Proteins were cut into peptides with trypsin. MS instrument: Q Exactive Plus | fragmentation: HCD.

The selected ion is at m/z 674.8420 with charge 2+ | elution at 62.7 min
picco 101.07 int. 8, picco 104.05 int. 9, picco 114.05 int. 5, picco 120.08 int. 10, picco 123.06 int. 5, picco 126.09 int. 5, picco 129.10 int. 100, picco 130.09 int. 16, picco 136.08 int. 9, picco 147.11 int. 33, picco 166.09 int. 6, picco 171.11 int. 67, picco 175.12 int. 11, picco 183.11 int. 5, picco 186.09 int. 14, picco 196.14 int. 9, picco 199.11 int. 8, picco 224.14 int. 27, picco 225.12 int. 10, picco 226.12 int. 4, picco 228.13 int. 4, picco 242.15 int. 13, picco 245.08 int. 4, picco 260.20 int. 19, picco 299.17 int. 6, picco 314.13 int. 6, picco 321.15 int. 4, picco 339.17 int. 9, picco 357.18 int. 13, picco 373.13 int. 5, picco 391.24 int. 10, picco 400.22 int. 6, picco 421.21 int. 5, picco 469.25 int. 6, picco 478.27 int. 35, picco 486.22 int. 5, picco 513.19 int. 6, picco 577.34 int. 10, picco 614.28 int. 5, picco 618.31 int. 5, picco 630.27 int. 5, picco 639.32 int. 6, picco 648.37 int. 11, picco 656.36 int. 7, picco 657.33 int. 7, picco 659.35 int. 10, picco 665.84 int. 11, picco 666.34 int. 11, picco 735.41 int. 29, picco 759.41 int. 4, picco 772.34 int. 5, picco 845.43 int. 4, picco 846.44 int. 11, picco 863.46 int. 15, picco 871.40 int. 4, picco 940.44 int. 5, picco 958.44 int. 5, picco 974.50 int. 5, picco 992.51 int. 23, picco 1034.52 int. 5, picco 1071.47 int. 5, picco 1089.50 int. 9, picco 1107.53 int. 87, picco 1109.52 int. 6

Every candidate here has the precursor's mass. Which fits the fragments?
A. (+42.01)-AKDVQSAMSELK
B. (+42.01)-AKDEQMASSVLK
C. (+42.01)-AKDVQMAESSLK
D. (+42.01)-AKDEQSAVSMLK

(+42.01)-AKDEQSAVSMLK, candidate D. Matching b and y ions: 9 for A, 13 for B, 9 for C and 18 for D.

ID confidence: 85%
Ion assignments:
147.11  y1
260.20  y2
391.24  y3
478.27  y4
577.34  y5
648.37  y6
735.41  y7
863.46  y8
992.51  y9
1107.53  y10
618.31  y11^2
114.05  b1
242.15  b2
357.18  b3
486.22  b4
614.28  b5
772.34  b7
958.44  b9
129.10  y1-H2O
130.09  y1-NH3
846.44  y8-NH3
974.50  y9-H2O
224.14  b2-H2O
225.12  b2-NH3
339.17  b3-H2O
940.44  b9-H2O
1071.47  b10-H2O
665.84  prec-H2O^2
171.11  int AV
245.08  int DE
373.13  int DEQ
101.07  immonium Q
104.05  immonium M
666.34  prec-H2O^2 iso1